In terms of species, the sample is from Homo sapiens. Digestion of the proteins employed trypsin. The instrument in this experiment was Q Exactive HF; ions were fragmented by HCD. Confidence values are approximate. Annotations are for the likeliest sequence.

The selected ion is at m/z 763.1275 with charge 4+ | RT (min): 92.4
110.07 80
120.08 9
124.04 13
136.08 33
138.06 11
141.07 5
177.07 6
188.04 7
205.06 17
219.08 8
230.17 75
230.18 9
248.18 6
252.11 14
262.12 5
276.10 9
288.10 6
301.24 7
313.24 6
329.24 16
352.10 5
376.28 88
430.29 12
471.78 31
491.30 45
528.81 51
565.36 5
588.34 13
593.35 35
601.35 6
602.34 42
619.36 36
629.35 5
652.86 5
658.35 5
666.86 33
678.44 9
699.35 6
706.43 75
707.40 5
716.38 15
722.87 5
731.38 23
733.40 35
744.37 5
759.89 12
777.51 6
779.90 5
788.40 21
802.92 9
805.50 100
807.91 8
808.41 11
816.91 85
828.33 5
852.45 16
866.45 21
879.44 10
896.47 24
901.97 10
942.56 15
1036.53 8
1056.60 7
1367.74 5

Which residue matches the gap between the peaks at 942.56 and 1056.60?
A residue mass of 114.04, that of asparagine (N), matches the observed gap of 114.04.

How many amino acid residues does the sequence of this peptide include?
23 residues in total.

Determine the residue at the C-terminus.
Lysine, symbol K.

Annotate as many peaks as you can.
110.07	Imm-H
120.08	Imm-F
136.08	Imm-Y
177.07	M[Oxidation]G-28 internal
205.06	M[Oxidation]G internal
219.08	AM[Oxidation] internal
230.17	tag ion
252.11	HN internal
262.12	NF internal
276.10	AM[Oxidation]G internal
301.24	a1
329.24	b1
352.10	M[Oxidation]GM[Oxidation] internal
376.28	y1
430.29	b2
471.78	b6^2+
491.30	y2
528.81	b7^2+
565.36	a3
593.35	b3
601.35	y3-18
602.34	b8^2+
619.36	y3
658.35	b9-17^2+
666.86	b9^2+
678.44	a4
706.43	b4
716.38	y4-17
722.87	b10-17^2+
731.38	b10^2+
733.40	y4
759.89	b11^2+
777.51	a5
779.90	b12-17^2+
788.40	b12^2+
805.50	b5
807.91	b13-18^2+
808.41	b13-17^2+
816.91	b13^2+
866.45	b14^2+
879.44	y5-17
896.47	y5
901.97	b15^2+
942.56	b6
1036.53	y7-64
1056.60	b7

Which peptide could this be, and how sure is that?
[TMT6plex]-VTYLVHNFEEGGGVAM[Oxidation]GM[Oxidation]YNQDK[TMT6plex]
ID confidence: firm
Other possibilities: -

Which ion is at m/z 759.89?
m/z 759.89 is labelled b11^2+, which refers to the first 11 residues (VTYLVHNFEEG), charge 2+.